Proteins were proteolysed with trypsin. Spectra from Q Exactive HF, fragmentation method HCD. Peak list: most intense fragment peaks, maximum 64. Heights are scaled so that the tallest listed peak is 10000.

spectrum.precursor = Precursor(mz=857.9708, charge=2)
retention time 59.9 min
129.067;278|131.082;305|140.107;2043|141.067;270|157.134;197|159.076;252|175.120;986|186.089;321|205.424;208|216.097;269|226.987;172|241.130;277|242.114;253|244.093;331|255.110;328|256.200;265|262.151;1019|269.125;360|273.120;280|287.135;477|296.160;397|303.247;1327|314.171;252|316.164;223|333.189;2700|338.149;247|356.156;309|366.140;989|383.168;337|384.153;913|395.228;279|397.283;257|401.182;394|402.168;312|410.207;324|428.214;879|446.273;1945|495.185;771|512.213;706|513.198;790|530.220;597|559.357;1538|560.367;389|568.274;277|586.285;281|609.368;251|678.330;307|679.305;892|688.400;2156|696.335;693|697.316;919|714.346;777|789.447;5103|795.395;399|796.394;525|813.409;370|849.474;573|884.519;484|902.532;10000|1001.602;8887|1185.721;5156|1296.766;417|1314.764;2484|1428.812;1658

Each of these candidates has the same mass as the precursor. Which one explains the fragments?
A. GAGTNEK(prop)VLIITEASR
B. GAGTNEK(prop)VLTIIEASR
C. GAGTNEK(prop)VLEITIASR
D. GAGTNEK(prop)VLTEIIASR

It is D, GAGTNEK(prop)VLTEIIASR. Matched ions (b and y): 16 for A, 17 for B, 17 for C and 19 for D.

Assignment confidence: 0.90
Fragment matches: 129.067 -> b(2) | 131.082 -> internal GT-CO | 141.067 -> internal GT-H2O | 159.076 -> internal GT | 175.120 -> y(1) | 186.089 -> b(3) | 216.097 -> internal TN | 244.093 -> internal NE | 255.110 -> internal GTN-H2O | 262.151 -> y(2) | 269.125 -> b(4)-H2O | 273.120 -> internal GTN | 287.135 -> b(4) | 296.160 -> internal EK(prop)-H2O | 314.171 -> internal EK(prop) | 316.164 -> y(3)-NH3 | 333.189 -> y(3) | 383.168 -> b(5)-H2O | 384.153 -> b(5)-NH3 | 397.283 -> internal K(prop)VL | 401.182 -> b(5) | 410.207 -> internal NEK(prop)-H2O | 428.214 -> internal NEK(prop) | 446.273 -> y(4) | 512.213 -> b(6)-H2O | 513.198 -> b(6)-NH3 | 530.220 -> b(6) | 559.357 -> y(5) | 688.400 -> y(6) | 696.335 -> b(7)-H2O | 697.316 -> b(7)-NH3 | 714.346 -> b(7) | 789.447 -> y(7) | 795.395 -> b(8)-H2O | 813.409 -> b(8) | 884.519 -> y(8)-H2O | 902.532 -> y(8) | 1001.602 -> y(9) | 1185.721 -> y(10) | 1296.766 -> y(11)-H2O | 1314.764 -> y(11) | 1428.812 -> y(12)